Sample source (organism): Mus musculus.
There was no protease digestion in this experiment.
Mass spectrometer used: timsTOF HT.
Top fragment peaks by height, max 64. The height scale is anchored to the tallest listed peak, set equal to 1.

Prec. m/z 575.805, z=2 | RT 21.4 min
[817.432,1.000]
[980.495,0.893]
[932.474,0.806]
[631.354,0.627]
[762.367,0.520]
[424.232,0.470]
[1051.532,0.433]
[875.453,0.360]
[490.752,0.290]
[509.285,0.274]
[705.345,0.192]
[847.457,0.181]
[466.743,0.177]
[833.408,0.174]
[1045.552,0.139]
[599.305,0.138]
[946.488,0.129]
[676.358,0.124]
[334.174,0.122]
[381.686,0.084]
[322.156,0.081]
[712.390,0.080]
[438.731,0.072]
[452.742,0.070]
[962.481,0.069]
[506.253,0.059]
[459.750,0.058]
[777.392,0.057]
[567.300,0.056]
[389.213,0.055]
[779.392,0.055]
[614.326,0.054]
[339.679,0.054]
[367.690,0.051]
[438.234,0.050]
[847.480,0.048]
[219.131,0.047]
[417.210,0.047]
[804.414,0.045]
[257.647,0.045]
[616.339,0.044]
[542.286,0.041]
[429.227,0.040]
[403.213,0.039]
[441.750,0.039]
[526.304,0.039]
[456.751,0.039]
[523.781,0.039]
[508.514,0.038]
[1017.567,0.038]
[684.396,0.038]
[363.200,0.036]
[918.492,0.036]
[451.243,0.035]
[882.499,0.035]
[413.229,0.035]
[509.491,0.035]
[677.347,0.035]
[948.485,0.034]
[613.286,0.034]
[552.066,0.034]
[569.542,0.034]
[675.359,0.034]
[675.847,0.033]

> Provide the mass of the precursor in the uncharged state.
Multiplying (m/z − 1.00728) by 2 gives a neutral mass of 1149.595 Da.

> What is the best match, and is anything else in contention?
VAYWRQAGLS (prob. 0.99)

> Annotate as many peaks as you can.
y2 = 219.131; b3 = 334.174; int(RQAG) = 413.229; b7-H2O++ = 429.227; b7++ = 438.234; b8++ = 466.743; y8++ = 490.752; int(YWR) = 506.253; int(WRQA) = 542.286; y6-NH3 = 614.326; y6 = 631.354; b5 = 676.358; b6 = 804.414; y7 = 817.432; a7 = 847.457; b7 = 875.453; b8 = 932.474; y8-H2O = 962.481; y8 = 980.495; a9 = 1017.567; b9 = 1045.552; y9 = 1051.532

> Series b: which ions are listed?
b3, b5, b6, b7, b8 and b9.